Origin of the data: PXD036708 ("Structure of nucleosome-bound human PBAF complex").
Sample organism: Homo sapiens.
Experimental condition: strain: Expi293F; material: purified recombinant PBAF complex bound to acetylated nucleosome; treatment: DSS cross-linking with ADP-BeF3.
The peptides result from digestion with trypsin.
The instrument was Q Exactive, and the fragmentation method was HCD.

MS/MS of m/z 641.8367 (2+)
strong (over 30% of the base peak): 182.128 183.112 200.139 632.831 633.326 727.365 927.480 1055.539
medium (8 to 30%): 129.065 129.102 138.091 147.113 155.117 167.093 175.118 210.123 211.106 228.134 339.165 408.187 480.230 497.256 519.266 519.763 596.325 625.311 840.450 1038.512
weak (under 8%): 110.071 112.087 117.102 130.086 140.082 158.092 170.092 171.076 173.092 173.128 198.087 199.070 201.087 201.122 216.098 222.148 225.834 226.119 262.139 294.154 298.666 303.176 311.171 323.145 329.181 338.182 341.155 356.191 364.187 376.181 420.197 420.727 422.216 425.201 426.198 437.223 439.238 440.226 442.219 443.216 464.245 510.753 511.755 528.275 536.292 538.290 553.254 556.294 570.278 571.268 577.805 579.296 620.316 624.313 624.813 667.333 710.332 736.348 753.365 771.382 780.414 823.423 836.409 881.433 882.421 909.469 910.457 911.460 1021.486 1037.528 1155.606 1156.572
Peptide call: QVQSLMVH[Carbamidomethyl]QR - 0.90
PTMs: carbamidomethylation on H8
Chemical formula: C53H91N19O16S
Calculated monoisotopic mass: 1281.6612 Da
Error: -1.8 ppm
Explained intensity: 71%
Backbone bonds with an ion: 9 of 9
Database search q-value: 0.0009
Protein's organism: Homo sapiens
Precursor neutral mass: 1281.659 Da
Ions assigned:
175.118  y1
303.176  y2
497.256  y3
596.325  y4
727.365  y5
364.187  y5++
840.450  y6
420.727  y6++
927.480  y7
464.245  y7++
1055.539  y8
528.275  y8++
577.805  y9++
228.134  b2
356.191  b3
158.092  y1-NH3
480.230  y3-NH3
579.296  y4-NH3
710.332  y5-NH3
823.423  y6-NH3
909.469  y7-H2O
910.457  y7-NH3
1037.528  y8-H2O
1038.512  y8-NH3
519.266  y8-H2O++
519.763  y8-NH3++
210.123  b2-H2O
211.106  b2-NH3
338.182  b3-H2O
339.165  b3-NH3
426.198  b4-NH3
200.139  a2
632.831  precursor-H2O++
633.326  precursor-NH3++
173.128  internal SL-CO
183.112  internal SL-H2O
198.087  internal QS-H2O
201.122  internal SL
216.098  internal QS
294.154  internal VH[Carbamidomethyl]
311.171  internal QSL-H2O
323.145  internal H[Carbamidomethyl]Q
329.181  internal QSL
422.216  internal VH[Carbamidomethyl]Q
553.254  internal MVH[Carbamidomethyl]Q
110.071  imm H
112.087  imm R-NH3
911.460  y7-NH3 isotope